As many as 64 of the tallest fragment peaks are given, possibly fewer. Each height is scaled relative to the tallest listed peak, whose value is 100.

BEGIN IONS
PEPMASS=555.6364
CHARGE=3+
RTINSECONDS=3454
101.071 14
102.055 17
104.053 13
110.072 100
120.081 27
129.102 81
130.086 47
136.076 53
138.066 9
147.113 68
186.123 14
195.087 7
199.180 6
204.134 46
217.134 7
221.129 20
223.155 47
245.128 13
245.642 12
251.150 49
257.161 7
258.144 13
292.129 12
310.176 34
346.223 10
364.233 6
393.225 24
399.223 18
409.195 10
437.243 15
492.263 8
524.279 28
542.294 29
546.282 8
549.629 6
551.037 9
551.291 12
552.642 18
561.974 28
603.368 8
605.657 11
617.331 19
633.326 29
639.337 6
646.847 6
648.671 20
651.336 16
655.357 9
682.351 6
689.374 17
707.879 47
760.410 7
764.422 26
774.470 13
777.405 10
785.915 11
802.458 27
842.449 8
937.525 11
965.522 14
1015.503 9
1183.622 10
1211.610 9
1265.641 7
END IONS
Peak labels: 147.113 = y1 | 204.134 = y2 | 651.336 = y11^2 | 707.879 = y12^2 | 764.422 = y13^2 | 251.150 = b2 | 364.233 = b3 | 1265.641 = b10 | 633.326 = b10^2 | 129.102 = y1-H2O | 130.086 = y1-NH3 | 186.123 = y2-H2O | 346.223 = b3-H2O | 223.155 = a2 | 549.629 = parent-H2O^3 | 110.072 = imm(H) | 120.081 = imm(F) | 136.076 = imm(Y)
Peptide call: HLIYYRFNTGPVGK (probable)
Error: +2.3 ppm | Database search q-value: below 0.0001 | Protein: Pre-mRNA-processing-splicing factor 8 (Prpf8, Q99PV0) | Location: 610-623 | Precursor neutral mass: 1663.887 Da

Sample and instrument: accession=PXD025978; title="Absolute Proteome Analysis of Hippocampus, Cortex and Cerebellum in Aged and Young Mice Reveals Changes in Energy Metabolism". Taxon: Mus musculus. The sample: strain: C57BL/10J; extract: SDS lysate, MED FASP LysC and trypsin digest. The digestion used trypsin. Fragmentation by HCD; spectra measured on Q Exactive HF.